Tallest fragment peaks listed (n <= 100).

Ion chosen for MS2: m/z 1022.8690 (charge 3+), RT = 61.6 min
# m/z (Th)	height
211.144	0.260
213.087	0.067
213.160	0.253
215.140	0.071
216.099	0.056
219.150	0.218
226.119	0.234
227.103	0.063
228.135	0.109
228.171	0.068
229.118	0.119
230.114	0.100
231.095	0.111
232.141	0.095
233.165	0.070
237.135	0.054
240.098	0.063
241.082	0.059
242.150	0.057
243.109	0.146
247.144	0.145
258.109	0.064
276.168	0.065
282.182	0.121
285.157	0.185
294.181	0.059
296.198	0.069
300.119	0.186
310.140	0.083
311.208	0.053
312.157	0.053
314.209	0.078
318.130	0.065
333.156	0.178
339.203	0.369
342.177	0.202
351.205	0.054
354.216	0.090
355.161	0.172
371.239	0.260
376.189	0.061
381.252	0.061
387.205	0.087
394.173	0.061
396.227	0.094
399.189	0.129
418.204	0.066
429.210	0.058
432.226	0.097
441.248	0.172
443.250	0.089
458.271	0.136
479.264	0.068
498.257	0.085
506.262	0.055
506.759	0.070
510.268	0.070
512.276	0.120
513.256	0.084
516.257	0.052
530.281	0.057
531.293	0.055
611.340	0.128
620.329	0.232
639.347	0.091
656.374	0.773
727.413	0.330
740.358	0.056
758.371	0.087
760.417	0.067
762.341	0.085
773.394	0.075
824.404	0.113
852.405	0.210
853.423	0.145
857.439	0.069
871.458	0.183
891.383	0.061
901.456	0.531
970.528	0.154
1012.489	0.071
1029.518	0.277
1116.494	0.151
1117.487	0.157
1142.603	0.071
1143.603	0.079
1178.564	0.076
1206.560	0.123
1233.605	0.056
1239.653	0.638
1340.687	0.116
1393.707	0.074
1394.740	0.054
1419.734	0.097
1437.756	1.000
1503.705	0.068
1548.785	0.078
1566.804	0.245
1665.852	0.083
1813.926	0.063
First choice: IVTESVGGQVVGQFVEPTPLQC(+71.04)APTSPVR [very likely, 90%]
Calculated mass: 3065.5856 Da | Error: -0.1 ppm | Matched intensity: 66% | Bond coverage: 18 of 28 | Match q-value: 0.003 | Residues the ladder does not order: I1-V2, V6-Q9, V11-F14, P24-T25, P27-R29
Peak assignments: y13 = 1437.756, y6 = 656.374, y11 = 1239.653, y8 = 901.456, internal-PLQ = 339.203, y7 = 727.413, y9 = 1029.518, internal-PL = 211.144, y3 = 371.239, b2 = 213.160, y14 = 1566.804, y11++ = 620.329, internal-FV-CO = 219.150, internal-VGGQ = 342.177, internal-TES-H2O = 300.119, internal-GQV = 285.157, b9 = 871.458, internal-GQF = 333.156, y4-NH3 = 441.248, b10 = 970.528, internal-GGQ = 243.109, internal-FV = 247.144, y4 = 458.271, b6-H2O = 611.340, b5-H2O = 512.276, internal-VE = 229.118, y12 = 1340.687, internal-QV = 228.135, y13-H2O = 1419.734, internal-VGQF = 432.226, y6-NH3 = 639.347, y3-NH3 = 354.216, b4 = 443.250, y15 = 1665.852, y10 isotope = 1143.603, b3 = 314.209, y14-H2O = 1548.785, y9-NH3 = 1012.489, y10 = 1142.603, b3-H2O = 296.198, internal-TES = 318.130, internal-EP = 227.103, internal-FVE = 376.189, internal-LQ = 242.150, b5 = 530.281, y9-H2O++ = 506.262

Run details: The peptides come from proteins digested with trypsin. Fragmentation | HCD.